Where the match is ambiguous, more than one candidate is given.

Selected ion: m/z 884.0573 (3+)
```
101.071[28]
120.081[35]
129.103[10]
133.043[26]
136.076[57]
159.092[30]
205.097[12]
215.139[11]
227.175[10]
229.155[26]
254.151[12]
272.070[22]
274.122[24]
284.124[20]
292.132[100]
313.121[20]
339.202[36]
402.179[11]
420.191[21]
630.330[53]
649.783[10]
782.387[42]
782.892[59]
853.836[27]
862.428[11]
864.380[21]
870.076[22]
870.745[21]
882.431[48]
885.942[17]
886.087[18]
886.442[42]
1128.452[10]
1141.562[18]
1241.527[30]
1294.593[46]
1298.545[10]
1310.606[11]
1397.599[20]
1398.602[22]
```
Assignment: GWDAHTTC[+57.0215]QALGVC[+57.0215]GTMSSPLQC[+57.0215]I
Est. probability: 0.90
Also possible: none
PTMs: carbamidomethylation on C8, carbamidomethylation on C14 and carbamidomethylation on C23 | Matched intensity: 42% | Bonds covered: 8 of 23 | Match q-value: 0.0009 | Protein match: Pulmonary surfactant-associated protein B (SFTPB, P07988) | Residues: 353-376 | Measured neutral mass: 2649.150 Da | Peptide ends: one end was not made by the enzyme
Peak identities:
- 101.071: immonium Q
- 133.043: immonium C(cam)
- 159.092: immonium W
- 274.122: y_2-H2O+
- 284.124: b_5++
- 292.132: y_2+
- 339.202: internal-PLQ
- 402.179: y_3-H2O+
- 420.191: y_3+
- 630.330: y_5+
- 649.783: b_12++
- 1128.452: b_10+
- 1241.527: b_11+
- 1298.545: b_12+
- 1397.599: b_13+
- 1398.602: b_13+ M+1

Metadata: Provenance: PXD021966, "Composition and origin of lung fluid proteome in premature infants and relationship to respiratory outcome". The sample was sourced from Homo sapiens. Experimental condition: material: tracheal aspirate; clinical group: intubated premature infant with lung injury. Protein cleavage by trypsin. Setup: Q Exactive, HCD.